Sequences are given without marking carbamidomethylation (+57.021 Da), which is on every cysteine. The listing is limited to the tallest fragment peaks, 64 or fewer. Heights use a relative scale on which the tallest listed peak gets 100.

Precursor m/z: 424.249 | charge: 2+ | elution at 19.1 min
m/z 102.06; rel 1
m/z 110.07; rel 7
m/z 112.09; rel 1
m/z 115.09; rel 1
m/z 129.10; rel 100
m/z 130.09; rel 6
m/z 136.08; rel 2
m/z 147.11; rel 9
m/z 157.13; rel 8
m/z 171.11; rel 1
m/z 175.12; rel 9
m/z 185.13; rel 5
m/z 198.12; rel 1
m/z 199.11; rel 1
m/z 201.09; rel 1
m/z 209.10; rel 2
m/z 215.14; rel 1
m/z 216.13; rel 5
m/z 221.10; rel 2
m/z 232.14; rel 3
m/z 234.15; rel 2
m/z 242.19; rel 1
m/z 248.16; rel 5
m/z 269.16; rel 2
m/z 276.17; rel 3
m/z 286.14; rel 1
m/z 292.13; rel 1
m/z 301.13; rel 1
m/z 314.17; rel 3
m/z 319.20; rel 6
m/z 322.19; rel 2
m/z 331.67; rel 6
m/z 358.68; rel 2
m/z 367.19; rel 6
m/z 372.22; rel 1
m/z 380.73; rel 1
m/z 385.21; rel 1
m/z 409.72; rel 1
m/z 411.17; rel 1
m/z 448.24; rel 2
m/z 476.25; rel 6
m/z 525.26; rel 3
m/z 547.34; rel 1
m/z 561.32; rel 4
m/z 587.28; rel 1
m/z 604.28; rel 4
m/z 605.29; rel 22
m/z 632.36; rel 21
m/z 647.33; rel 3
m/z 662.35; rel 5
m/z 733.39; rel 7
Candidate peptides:
#1 SKALEATK | 99%
Modified residues: none
Molecular formula: C36H66N10O13
Calculated mass: 846.4811 Da
Share of listed intensity explained: 58%
Bond coverage: 7 of 7
Organism: Homo sapiens
Peaks accounted for:
129.10,y1-H2O
632.36,y6
147.11,y1
130.09,y1-NH3
319.20,y3
216.13,b2
248.16,y2
561.32,y5
314.17,int ALE
448.24,y4
269.16,b3-H2O
372.22,y7-NH3++
199.11,b2-NH3
385.21,int ALEA
102.06,immonium E
380.73,y7++
198.12,b2-H2O

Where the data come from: The biological source of the sample is Homo sapiens. Biopsies homogenised in RIPA with inhibitors; pools of five per outcome separated by SDS-PAGE, lanes cut into horizontal slices, in-gel reduction, alkylation and trypsin digestion; nano-UHPLC-MS/MS on Q Exactive HF, label-free. Sample conditions: run type: fraction series; material: kidney cortex biopsy, pooled; fraction: gel slice 16. The proteins had been digested by trypsin. Acquisition instrument: Q Exactive HF.